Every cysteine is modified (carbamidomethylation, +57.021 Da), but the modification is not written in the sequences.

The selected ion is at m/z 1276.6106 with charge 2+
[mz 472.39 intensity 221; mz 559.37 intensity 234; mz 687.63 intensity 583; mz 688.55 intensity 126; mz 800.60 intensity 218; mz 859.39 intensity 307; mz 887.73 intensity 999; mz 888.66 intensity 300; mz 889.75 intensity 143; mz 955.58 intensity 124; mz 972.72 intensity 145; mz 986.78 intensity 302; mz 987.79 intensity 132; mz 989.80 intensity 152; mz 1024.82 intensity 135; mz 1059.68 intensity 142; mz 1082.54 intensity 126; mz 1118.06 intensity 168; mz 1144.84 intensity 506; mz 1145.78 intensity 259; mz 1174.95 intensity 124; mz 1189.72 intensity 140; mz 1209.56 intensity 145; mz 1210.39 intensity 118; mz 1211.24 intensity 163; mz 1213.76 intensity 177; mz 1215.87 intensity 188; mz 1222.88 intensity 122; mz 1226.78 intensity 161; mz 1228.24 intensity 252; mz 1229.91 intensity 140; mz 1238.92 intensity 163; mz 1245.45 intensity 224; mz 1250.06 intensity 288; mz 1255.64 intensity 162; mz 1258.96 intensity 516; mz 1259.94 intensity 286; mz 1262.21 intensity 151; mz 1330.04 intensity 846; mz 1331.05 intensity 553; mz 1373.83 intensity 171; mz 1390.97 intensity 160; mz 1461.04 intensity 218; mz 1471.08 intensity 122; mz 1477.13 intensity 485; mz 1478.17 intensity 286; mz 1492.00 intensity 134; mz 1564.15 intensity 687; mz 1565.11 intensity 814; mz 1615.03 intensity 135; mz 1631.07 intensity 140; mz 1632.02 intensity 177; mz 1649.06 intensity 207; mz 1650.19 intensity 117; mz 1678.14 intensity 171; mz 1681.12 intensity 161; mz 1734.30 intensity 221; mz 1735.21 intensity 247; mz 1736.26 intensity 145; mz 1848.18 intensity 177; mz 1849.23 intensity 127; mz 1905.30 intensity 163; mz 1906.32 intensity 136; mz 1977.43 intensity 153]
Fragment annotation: 472.39 y4; 559.37 y5; 687.63 y7; 800.60 y8; 859.39 b9-NH3; 887.73 y9; 888.66 y9 M+1; 972.72 b10-NH3; 986.78 y10; 987.79 y10 M+1; 989.80 b10; 1059.68 b11-NH3; 1144.84 y12; 1145.78 y12 M+1; 1215.87 y13; 1330.04 y15; 1331.05 y15 M+1; 1477.13 y16; 1478.17 y16 M+1; 1564.15 y17; 1565.11 y17 M+1; 1649.06 b18-NH3; 1650.19 b18-NH3 M+1; 1734.30 y19; 1735.21 y19 M+1; 1848.18 y20; 1849.23 y20 M+1; 1905.30 y21; 1906.32 y21 M+1
Hits:
- GGSW(+31.99)NNGNGLSFGGAGTVSLGASPSIR - 80%
Neutral mass: 2551.207 Da

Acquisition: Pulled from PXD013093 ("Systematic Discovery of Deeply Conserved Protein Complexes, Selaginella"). Sample origin: Selaginella moellendorffii. The sample: run type: fraction series; material: green tissue; extract: native protein extract, size exclusion chromatography; fraction: SEC fraction 30. Cleaved with trypsin. Tandem mass spectra were obtained on Orbitrap Fusion Lumos. Fragment masses are of low resolution, good to about 0.5 m/z.